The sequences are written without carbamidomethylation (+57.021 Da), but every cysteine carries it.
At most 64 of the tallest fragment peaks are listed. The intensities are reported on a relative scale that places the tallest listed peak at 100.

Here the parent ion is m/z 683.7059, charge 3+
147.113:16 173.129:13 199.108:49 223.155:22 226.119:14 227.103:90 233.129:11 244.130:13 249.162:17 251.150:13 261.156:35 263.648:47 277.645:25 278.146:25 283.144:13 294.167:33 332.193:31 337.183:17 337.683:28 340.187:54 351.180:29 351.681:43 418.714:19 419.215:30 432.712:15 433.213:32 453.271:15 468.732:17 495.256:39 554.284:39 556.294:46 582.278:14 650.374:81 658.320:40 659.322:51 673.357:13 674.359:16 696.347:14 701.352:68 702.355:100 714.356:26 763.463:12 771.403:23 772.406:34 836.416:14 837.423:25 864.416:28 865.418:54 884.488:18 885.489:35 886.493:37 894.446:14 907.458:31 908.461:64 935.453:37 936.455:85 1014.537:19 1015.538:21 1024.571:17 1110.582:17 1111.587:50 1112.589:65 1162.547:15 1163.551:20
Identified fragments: y5+ 650.374, y6+ +L 763.463, y8+ +NF 1024.571, b2+ +HI 251.150, b6+ 714.356, b6-H2O+ 696.347, b8-H2O+ 894.446, a2+ 223.155
Match: HIQATYPTLNFLPHQLR
Chance of being right: 0.90
Chemical formula: C95H145N27O24
Calculated monoisotopic mass: 2048.0956 Da
Bond coverage: 5 of 16
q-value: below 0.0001
Protein: H15 domain-containing protein (Esi_0004_0149, D8LMF1)
Location: 29-45
Precursor neutral mass: 2048.096 Da
Order taken from the database: H1-I2, Q3-Y6, P7-L9, N10-F11, P13-R17
Another precursor seems to contribute: RHPYFYAPELLYYANK/3 at m/z 682.35, with y1+ 147.113, y2+ 261.156, b2+ 294.167, y3+ 332.193, y4+ 495.256, b4+ 554.284, y5+ 658.320, b5+ 701.352, y6+ 771.403, b6+ 864.416, y7+ 884.488, b7+ 935.453, y9+ 1110.582

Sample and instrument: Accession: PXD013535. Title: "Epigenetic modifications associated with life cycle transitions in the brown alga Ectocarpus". In terms of species, the sample is from Ectocarpus siliculosus. For digestion, trypsin was used. Instrument: Q Exactive HF-X, HCD.